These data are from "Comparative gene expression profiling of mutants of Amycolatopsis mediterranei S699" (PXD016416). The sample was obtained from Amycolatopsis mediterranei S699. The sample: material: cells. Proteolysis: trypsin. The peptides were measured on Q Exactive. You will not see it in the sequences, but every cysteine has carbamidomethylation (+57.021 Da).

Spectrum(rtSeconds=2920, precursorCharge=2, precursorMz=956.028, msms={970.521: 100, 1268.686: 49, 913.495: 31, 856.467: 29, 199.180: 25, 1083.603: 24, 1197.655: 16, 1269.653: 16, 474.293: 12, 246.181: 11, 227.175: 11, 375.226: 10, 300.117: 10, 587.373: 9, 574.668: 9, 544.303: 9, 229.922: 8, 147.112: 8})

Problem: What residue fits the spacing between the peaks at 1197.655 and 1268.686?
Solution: The gap is 71.031, which matches alanine (A), residue mass 71.037.

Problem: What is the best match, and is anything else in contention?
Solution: ILTTDVANLGGPGDIVEVK, 0.99

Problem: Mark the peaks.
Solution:
y1: 147.11
y2: 246.18
y3: 375.23
y4: 474.29
y5: 587.37
y8: 856.47
y9: 913.50
y10: 970.52
y11: 1083.60
y12: 1197.66
y13: 1268.69
b2: 227.18
b5: 544.30
a2: 199.18

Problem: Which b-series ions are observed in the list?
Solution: b2 and b5.

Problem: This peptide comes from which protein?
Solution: Large ribosomal subunit protein bL9 (rplI, A0A9R0P9W5), residues 5 to 23.

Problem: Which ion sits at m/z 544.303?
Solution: The ion b5 accounts for m/z 544.303: the first 5 residues (ILTTD), charge 1+.